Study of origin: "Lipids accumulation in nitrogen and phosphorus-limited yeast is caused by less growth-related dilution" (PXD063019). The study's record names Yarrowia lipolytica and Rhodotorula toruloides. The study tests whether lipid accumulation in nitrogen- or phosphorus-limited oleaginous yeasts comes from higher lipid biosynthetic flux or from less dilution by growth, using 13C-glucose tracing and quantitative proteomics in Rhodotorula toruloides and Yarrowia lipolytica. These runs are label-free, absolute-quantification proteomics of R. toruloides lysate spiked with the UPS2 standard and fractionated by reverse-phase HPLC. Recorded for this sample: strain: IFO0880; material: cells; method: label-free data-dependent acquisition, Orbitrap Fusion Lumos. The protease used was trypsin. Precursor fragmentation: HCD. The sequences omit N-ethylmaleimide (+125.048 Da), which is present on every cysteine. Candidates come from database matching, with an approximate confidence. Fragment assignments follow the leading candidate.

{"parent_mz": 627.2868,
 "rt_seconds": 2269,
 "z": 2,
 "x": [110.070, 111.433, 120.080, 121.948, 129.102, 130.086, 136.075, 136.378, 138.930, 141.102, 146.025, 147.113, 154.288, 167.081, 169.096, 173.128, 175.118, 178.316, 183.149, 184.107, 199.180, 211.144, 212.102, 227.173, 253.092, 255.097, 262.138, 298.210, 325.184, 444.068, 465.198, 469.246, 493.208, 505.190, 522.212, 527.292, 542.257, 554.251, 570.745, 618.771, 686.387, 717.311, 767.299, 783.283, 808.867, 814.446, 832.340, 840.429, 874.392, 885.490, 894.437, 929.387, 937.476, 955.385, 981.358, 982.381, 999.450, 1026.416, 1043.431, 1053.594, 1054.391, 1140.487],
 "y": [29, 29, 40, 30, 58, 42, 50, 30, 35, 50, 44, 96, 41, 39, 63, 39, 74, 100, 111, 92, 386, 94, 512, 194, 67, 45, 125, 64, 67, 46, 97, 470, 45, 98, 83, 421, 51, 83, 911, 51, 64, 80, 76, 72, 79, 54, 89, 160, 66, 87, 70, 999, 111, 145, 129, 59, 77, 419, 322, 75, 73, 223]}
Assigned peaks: 147.113 is y1 +K, 262.138 is y2 +D, 554.251 is y4 +YE, 717.311 is y5 +Y, 832.340 is y6 +D, 929.387 is y7 +P, 465.198 is y7 2+, 1043.431 is y8 +N, 522.212 is y8 2+, 1140.487 is y9 +P, 570.745 is y9 2+, 211.144 is b2 +IP, 325.184 is b3 +N, 129.102 is y1-H2O, 130.086 is y1-NH3, 1026.416 is y8-NH3, 183.149 is a2, 618.771 is prec-NH3 2+, 184.107 is int. PN-CO, 212.102 is int. PN, 783.283 is int. PDYYED, 136.075 is imm. Y
Plausible peptides: {"IPNPDYYEDK": "confident"}
Modified residues: none | Formula: C57H80N12O20 | Monoisotopic mass: 1252.5612 Da | Cleavages seen: 8 of 9 | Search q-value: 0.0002 | From protein: Calnexin (FGENESH: predicted gene_1.472, A0A0K3CBU3) | Organism: Rhodotorula toruloides